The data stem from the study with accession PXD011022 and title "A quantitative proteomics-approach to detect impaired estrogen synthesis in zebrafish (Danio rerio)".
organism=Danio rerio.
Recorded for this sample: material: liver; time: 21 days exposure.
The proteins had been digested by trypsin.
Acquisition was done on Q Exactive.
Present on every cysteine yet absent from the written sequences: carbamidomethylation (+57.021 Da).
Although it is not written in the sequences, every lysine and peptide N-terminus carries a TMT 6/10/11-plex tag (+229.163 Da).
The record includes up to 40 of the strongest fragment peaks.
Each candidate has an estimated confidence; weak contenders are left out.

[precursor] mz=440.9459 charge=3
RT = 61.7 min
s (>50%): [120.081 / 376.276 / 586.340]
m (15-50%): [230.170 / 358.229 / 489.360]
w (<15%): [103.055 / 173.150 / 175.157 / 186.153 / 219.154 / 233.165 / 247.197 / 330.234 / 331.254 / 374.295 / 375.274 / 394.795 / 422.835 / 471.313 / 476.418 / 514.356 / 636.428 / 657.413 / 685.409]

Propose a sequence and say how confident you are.
QLDVFIK
Certainty: confident, 99%

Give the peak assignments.
imm. F	120.081
whole tag	230.170
a1	330.234
b1	358.229
y1	376.276
b2	471.313
y2	489.360
b3	586.340
y3	636.428
a4	657.413
b4	685.409

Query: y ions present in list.
y1, y2 and y3.